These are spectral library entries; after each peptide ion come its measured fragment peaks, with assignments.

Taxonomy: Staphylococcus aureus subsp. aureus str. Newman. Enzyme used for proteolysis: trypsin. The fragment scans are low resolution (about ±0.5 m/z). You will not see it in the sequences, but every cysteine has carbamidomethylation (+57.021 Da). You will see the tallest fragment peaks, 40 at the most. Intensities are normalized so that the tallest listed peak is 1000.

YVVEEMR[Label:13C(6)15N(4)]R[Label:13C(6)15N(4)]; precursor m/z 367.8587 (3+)
Peak: 136.03 / 35
Peak: 185.12 / 15
Peak: 235.12 / 202 = a2
Peak: 241.52 / 42
Peak: 242.20 / 10
Peak: 249.27 / 11
Peak: 263.09 / 113 = b2
Peak: 310.55 / 40
Peak: 311.24 / 18
Peak: 349.26 / 33
Peak: 350.28 / 28
Peak: 352.56 / 23
Peak: 358.48 / 59
Peak: 359.20 / 31
Peak: 361.47 / 43
Peak: 404.10 / 24
Peak: 412.46 / 21
Peak: 413.25 / 21
Peak: 420.20 / 1000 = y6^2+
Peak: 469.67 / 198 = y7^2+
Peak: 470.37 / 17
Peak: 482.56 / 18
Peak: 493.25 / 10
Peak: 523.31 / 17
Peak: 620.34 / 51 = b5
Peak: 621.44 / 18 = b5 isotope
Probability correct: 95%

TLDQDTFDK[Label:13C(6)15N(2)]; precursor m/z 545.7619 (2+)
Peak: 185.15 / 28
Peak: 187.08 / 180 = a2
Peak: 213.13 / 41
Peak: 215.11 / 110 = b2
Peak: 330.11 / 31 = b3
Peak: 356.20 / 24
Peak: 417.34 / 29 = y3
Peak: 430.35 / 29
Peak: 438.63 / 29
Peak: 439.63 / 35
Peak: 443.27 / 25
Peak: 467.51 / 26
Peak: 493.04 / 204
Peak: 495.28 / 48 = y8^2+
Peak: 512.01 / 91
Peak: 519.58 / 69
Peak: 527.56 / 68
Peak: 535.37 / 56
Peak: 536.69 / 469 = precursor-H2O^2+
Peak: 573.17 / 53
Peak: 596.41 / 23
Peak: 605.77 / 28
Peak: 613.69 / 62
Peak: 632.52 / 32
Peak: 633.39 / 95 = y5
Peak: 648.43 / 25
Peak: 670.31 / 51
Peak: 674.51 / 23 = b6
Peak: 684.55 / 28
Peak: 699.97 / 29
Peak: 761.46 / 100 = y6
Peak: 767.33 / 22
Peak: 768.18 / 25
Peak: 858.49 / 24 = y7-H2O
Peak: 859.47 / 26 = y7-NH3
Peak: 875.54 / 81
Peak: 876.48 / 1000 = y7
Peak: 877.53 / 70 = y7 isotope
Peak: 878.52 / 277
Peak: 936.51 / 30 = b8
Probability correct: 99%

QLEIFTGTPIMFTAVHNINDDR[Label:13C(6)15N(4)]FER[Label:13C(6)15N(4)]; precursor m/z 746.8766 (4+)
Peak: 371.37 / 93 = b3
Peak: 467.36 / 69 = b4-NH3
Peak: 585.50 / 75 = y14^3+
Peak: 629.28 / 69 = y15^3+
Peak: 649.97 / 80
Peak: 668.26 / 83 = y10^2+
Peak: 699.11 / 701 = y17^3+
Peak: 715.44 / 70 = b6-NH3
Peak: 717.76 / 80 = y11^2+
Peak: 726.98 / 59
Peak: 731.70 / 104 = b13-H2O^2+
Peak: 732.79 / 105 = y18^3+
Peak: 733.75 / 91
Peak: 738.05 / 192
Peak: 779.71 / 210
Peak: 785.66 / 391 = y20^3+
Peak: 803.89 / 153 = y13^2+
Peak: 804.55 / 68
Peak: 828.59 / 312 = y21-H2O^3+
Peak: 834.69 / 1000 = y21^3+
Peak: 866.35 / 91
Peak: 872.36 / 161 = b8-H2O or y22^3+
Peak: 877.36 / 201 = y14^2+
Peak: 878.15 / 136
Peak: 909.44 / 152
Peak: 915.26 / 153 = y23^3+
Peak: 942.94 / 252 = y15^2+
Peak: 943.62 / 109
Peak: 977.50 / 72
Peak: 978.26 / 47
Peak: 999.66 / 79 = y16^2+
Peak: 1048.28 / 589 = y17^2+
Peak: 1049.18 / 57
Peak: 1082.63 / 55 = b10-H2O
Peak: 1098.59 / 43 = y18^2+
Peak: 1113.38 / 77
Peak: 1127.12 / 128 = y19^2+
Peak: 1127.80 / 65
Peak: 1177.63 / 55 = y20^2+
Peak: 1251.41 / 75 = y21^2+
Probability correct: 99%

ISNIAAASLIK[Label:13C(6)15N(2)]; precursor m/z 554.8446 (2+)
Peak: 200.12 / 26
Peak: 201.16 / 31 = b2
Peak: 215.18 / 26
Peak: 243.17 / 32
Peak: 315.19 / 127 = b3
Peak: 386.30 / 27
Peak: 400.26 / 229 = a4
Peak: 428.23 / 277 = b4
Peak: 454.56 / 76
Peak: 468.41 / 98 = y4
Peak: 471.30 / 37 = a5
Peak: 481.25 / 25 = b5-H2O
Peak: 482.28 / 48 = b5-NH3
Peak: 499.33 / 118 = b5
Peak: 537.50 / 32
Peak: 539.32 / 146 = y5
Peak: 542.62 / 26
Peak: 546.00 / 244 = precursor-H2O^2+
Peak: 570.38 / 41 = b6
Peak: 609.54 / 44
Peak: 610.42 / 351 = y6
Peak: 624.42 / 29 = b7-NH3
Peak: 641.48 / 76 = b7
Peak: 675.95 / 45
Peak: 680.51 / 97
Peak: 681.52 / 1000 = y7
Peak: 682.50 / 46 = y7 isotope
Peak: 702.44 / 28
Peak: 710.70 / 238
Peak: 711.40 / 334 = b8-NH3
Peak: 767.07 / 39
Peak: 774.80 / 37
Peak: 775.82 / 99
Peak: 794.57 / 104 = y8
Peak: 908.63 / 281 = y9
Peak: 936.61 / 45 = b10-H2O
Peak: 954.58 / 84 = b10
Peak: 995.60 / 89 = y10
Peak: 1005.61 / 25
Peak: 1006.64 / 25
Probability correct: 99%

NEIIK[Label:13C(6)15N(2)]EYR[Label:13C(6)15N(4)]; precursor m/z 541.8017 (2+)
Peak: 185.13 / 75 = y1
Peak: 243.34 / 48
Peak: 244.17 / 78 = b2
Peak: 274.29 / 46
Peak: 288.19 / 59
Peak: 296.13 / 45
Peak: 301.27 / 52
Peak: 313.22 / 101
Peak: 348.20 / 260 = y2
Peak: 357.39 / 168 = b3
Peak: 382.50 / 70
Peak: 419.29 / 122
Peak: 420.37 / 155 = y6^2+
Peak: 426.13 / 72
Peak: 427.37 / 85
Peak: 428.29 / 98
Peak: 436.43 / 99
Peak: 477.40 / 172 = y3
Peak: 506.38 / 180
Peak: 507.34 / 153
Peak: 523.39 / 601
Peak: 524.33 / 1000
Peak: 529.88 / 264
Peak: 532.63 / 948 = precursor-H2O^2+
Peak: 533.38 / 523
Peak: 606.31 / 122 = b5
Peak: 613.32 / 251 = y4
Peak: 614.36 / 43 = y4 isotope
Peak: 629.29 / 71
Peak: 639.13 / 46
Peak: 654.03 / 59
Peak: 696.25 / 45
Peak: 725.54 / 57
Peak: 726.51 / 338 = y5
Peak: 733.84 / 49
Peak: 735.35 / 187 = b6
Peak: 742.52 / 44
Peak: 749.54 / 150
Peak: 839.68 / 119 = y6
Peak: 877.57 / 74
Probability correct: 99%